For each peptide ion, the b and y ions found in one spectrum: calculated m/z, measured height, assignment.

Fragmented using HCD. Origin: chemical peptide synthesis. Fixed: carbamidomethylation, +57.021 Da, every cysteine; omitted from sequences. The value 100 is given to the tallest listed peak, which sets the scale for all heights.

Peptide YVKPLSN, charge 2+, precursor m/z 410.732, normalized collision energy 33
133.061 61.4 y1,
220.093 30.7 y2,
263.139 12.5 b2,
301.189 6.8 b5++,
333.177 11.4 y3,
430.230 89.8 y4,
488.287 3.4 b4,
558.325 100.0 y5,
601.371 43.2 b5,
657.393 23.9 y6

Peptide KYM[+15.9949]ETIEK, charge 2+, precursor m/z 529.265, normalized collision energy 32
147.113 92.2 y1,
276.155 51.0 y2,
292.166 15.7 b2,
389.239 11.8 y3,
490.287 23.5 y4,
568.244 13.7 b4,
619.330 33.3 y5,
669.291 47.1 b5,
766.365 56.9 y6,
782.375 43.2 b6,
911.418 37.3 b7,
929.428 100.0 y7

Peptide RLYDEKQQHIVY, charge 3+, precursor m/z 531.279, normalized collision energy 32
182.081 11.0 y1,
281.150 8.0 y2,
433.256 2.0 b3,
531.272 7.0 b8++,
548.283 26.0 b4,
599.802 100.0 b9++,
656.344 23.0 b10++,
677.325 6.0 b5,
705.878 4.0 b11++,
805.420 2.0 b6,
1061.537 1.0 b8

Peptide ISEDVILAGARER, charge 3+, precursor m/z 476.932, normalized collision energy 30
175.119 3.0 y1,
201.123 7.0 b2,
330.183 2.0 y6++,
386.725 4.0 y7++,
443.267 8.0 y8++,
492.801 17.0 y9++,
550.315 18.0 y10++,
588.321 2.0 y5,
614.836 37.0 y11++,
658.352 100.0 y12++,
659.358 19.0 y6,
772.442 2.0 y7

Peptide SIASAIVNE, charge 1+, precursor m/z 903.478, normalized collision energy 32
201.123 32.0 b2,
262.103 30.0 y2,
272.160 62.0 b3,
359.193 16.0 b4,
361.172 12.0 y3,
430.230 100.0 b5,
543.314 38.0 b6,
642.382 6.0 b7

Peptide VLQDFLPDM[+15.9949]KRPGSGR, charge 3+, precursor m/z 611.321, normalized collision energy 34
175.119 17.0 y1,
213.160 24.0 b2,
341.218 5.0 b3,
379.225 2.0 y7++,
452.743 23.0 y8++,
456.245 5.0 b4,
473.247 18.0 y5,
510.256 4.0 y9++,
558.783 100.0 y10++,
603.314 5.0 b5,
615.325 32.0 y11++,
680.358 5.0 b11++,
688.859 52.0 y12++,
746.372 61.0 y13++,
810.402 35.0 y14++,
866.944 5.0 y15++,
904.478 3.0 y8

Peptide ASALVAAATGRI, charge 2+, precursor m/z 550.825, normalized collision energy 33
159.076 4.0 b2,
230.114 21.0 b3,
343.198 28.0 b4,
345.224 7.0 y3,
442.266 7.0 b5,
446.272 12.0 y4,
485.277 2.0 b11++,
513.303 3.0 b6,
517.309 23.0 y5,
584.340 1.0 b7,
588.346 42.0 y6,
659.383 100.0 y7,
758.452 52.0 y8,
871.536 8.0 y9,
942.573 4.0 y10

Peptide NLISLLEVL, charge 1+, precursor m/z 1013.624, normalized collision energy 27
228.134 58.6 b2,
341.218 100.0 b3,
428.250 70.0 b4,
473.297 12.9 y4,
541.334 67.1 b5,
654.419 64.3 b6,
783.461 61.4 b7,
882.529 50.0 b8

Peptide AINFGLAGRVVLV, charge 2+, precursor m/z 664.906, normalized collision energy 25
118.086 7.0 y1,
185.128 32.0 b2,
231.170 62.0 y2,
299.171 64.0 b3,
446.240 20.0 b4,
500.290 21.0 b10++,
503.261 9.0 b5,
549.825 55.0 b11++,
572.846 9.0 y11++,
606.367 27.0 b12++,
642.430 25.0 y6,
713.467 57.0 y7,
826.551 24.0 y8,
883.572 100.0 y9,
900.505 10.0 b9,
999.573 19.0 b10,
1030.641 36.0 y10,
1098.642 58.0 b11,
1144.684 30.0 y11

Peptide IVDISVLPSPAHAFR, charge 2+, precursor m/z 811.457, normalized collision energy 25
175.119 2.0 y1,
213.160 4.0 b2,
322.187 2.0 y2,
328.187 15.0 b3,
441.271 6.0 b4,
441.733 2.0 y8++,
498.275 2.0 y9++,
528.303 10.0 b5,
530.283 1.0 y4,
591.325 2.0 y11++,
627.371 17.0 b6,
647.867 6.0 y12++,
698.373 5.0 y6,
705.380 6.0 y13++,
740.455 8.0 b7,
785.405 3.0 y7,
882.458 100.0 y8,
995.542 34.0 y9,
1094.611 9.0 y10,
1181.643 19.0 y11,
1294.727 2.0 y12,
1409.754 4.0 y13

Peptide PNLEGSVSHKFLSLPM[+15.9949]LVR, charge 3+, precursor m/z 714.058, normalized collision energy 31
175.119 12.0 y1,
212.103 100.0 b2,
274.187 2.0 y2,
316.183 8.0 y5++,
325.187 35.0 b3,
387.271 2.0 y3,
454.230 13.0 b4,
461.225 1.0 b9++,
525.272 19.0 b10++,
598.283 3.0 b6,
598.807 14.0 b11++,
610.365 8.0 y10++,
631.360 42.0 y5,
655.349 12.0 b12++,
678.895 9.0 y11++,
697.352 1.0 b7,
698.865 7.0 b13++,
722.411 7.0 y12++,
744.444 10.0 y6,
755.407 8.0 b14++,
771.945 2.0 y13++,
815.461 6.0 y14++,
831.476 28.0 y7,
843.972 30.0 y15++,
908.493 30.0 y16++,
921.442 4.0 b9,
944.560 22.0 y8,
965.035 30.0 y17++,
1022.056 25.0 y18++,
1091.628 31.0 y9,
1219.723 8.0 y10

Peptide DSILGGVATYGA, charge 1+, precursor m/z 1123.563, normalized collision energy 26
316.150 41.2 b3,
429.234 30.9 b4,
486.256 25.8 b5,
543.277 66.0 b6,
642.346 100.0 b7,
713.383 83.5 b8,
814.430 62.9 b9

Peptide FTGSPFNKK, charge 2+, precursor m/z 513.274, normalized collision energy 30
147.113 6.0 y1,
249.123 39.0 b2,
275.208 5.0 y2,
306.145 2.0 b3,
317.190 7.0 y5++,
360.706 4.0 y6++,
393.177 5.0 b4,
439.740 36.0 y8++,
536.319 3.0 y4,
633.372 51.0 y5,
720.404 11.0 y6,
777.425 100.0 y7,
878.473 35.0 y8